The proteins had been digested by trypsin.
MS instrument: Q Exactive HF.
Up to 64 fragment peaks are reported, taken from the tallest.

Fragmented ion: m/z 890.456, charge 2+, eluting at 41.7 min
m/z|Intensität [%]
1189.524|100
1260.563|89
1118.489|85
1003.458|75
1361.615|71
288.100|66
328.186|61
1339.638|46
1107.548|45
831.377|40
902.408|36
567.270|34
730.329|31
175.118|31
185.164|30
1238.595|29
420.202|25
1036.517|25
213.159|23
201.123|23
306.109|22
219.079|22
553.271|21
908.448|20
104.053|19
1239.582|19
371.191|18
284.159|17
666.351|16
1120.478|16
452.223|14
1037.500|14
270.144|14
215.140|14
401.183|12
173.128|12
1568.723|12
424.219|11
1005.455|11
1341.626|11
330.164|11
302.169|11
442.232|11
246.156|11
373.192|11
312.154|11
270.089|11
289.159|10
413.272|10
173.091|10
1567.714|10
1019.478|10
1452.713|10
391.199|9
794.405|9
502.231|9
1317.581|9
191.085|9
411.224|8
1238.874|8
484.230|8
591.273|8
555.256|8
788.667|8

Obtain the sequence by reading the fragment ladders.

A neutral mass of 1778.897 Da follows from the precursor at m/z 890.456 with charge 2+.

The y series is read from the C-terminus and starts from water plus a proton (19.018):
y1 175.118: +156.100 = R
y2 289.159: +114.041 = N
y3 452.223: +163.064 = Y
y4 553.271: +101.048 = T
y5 666.351: +113.080 = L/I
y6 794.405: +128.054 = Q
y7 908.448: +114.043 = N
y8 1036.517: +128.069 = Q
y9 1107.548: +71.031 = A
y10 1238.595: +131.047 = M
y11 1339.638: +101.043 = T
y12 1452.713: +113.075 = L/I
MH+ minus the last y ion: 327.19 = an unread stretch

The b ladder begins at 1.007 (a proton) and is read from the N-terminus:
b2 213.159: +212.152 = a gap consistent with L/I + V
b3 328.186: +115.027 = D

These singly charged ions give only part of the sequence: {212.152}DLTMAQNQLTYNR. Each L may be isoleucine.

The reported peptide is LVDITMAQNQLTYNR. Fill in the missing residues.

LV weighs 212.152, for the gap of 212.152.
The peptide's calculated mass is 1778.899 Da.

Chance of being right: 0.99
Fragment assignments:
* 104.05 = immonium M
* 175.12 = y(1)
* 185.16 = a(2)
* 213.16 = b(2)
* 289.16 = y(2)
* 312.15 = int(DIT-H2O)
* 328.19 = b(3)
* 330.16 = int(DIT)
* 452.22 = y(3)
* 553.27 = y(4)
* 666.35 = y(5)
* 794.41 = y(6)
* 908.45 = y(7)
* 1019.48 = y(8)-NH3
* 1036.52 = y(8)
* 1107.55 = y(9)
* 1238.60 = y(10)
* 1339.64 = y(11)
* 1452.71 = y(12)